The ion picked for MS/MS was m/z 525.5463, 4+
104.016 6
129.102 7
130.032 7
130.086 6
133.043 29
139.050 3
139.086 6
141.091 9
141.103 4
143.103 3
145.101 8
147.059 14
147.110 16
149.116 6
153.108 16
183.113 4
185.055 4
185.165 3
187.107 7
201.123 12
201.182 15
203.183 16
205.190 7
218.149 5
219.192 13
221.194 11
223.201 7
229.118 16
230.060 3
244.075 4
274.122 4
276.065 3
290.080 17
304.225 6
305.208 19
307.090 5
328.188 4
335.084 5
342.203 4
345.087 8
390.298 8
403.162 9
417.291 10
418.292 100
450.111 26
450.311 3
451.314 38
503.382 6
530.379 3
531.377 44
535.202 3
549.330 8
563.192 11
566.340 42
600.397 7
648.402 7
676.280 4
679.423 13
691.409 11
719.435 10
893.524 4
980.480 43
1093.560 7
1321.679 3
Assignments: 451.314 y1, 566.340 y2, 679.423 y3, 893.524 y5, 418.292 b1, 531.377 b2, 691.409 b3, 980.480 b5, 1093.560 b6, 1321.679 b8, 390.298 a1, 503.382 a2, 201.123 int DI-28, 229.118 int DI, 274.122 int IC[Carbamidomethyl], 290.080 int C[Propionamide]D, 335.084 int C[Carbamidomethyl]C[Propionamide], 403.162 int C[Propionamide]DI, 450.111 int C[Carbamidomethyl]C[Propionamide]D, 563.192 int IC[Carbamidomethyl]C[Propionamide]D, 133.043 imm C(cam), 305.208 intact tag
Suggested sequence: [iTRAQ8plex]-LIC[Carbamidomethyl]C[Propionamide]DILDVLDK[iTRAQ8plex]
Posterior probability: 75%
Competing matches: something else (25%)
Observed mass: 2098.156 Da

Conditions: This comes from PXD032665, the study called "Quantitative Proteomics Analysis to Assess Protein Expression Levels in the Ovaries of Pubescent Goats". Species: Capra hircus. Recorded for this sample: strain: Anhui white goat; material: ovary; itraq mix: prepubertal and pubertal ovaries. The sample was digested using trypsin. These spectra were measured on Q Exactive HF.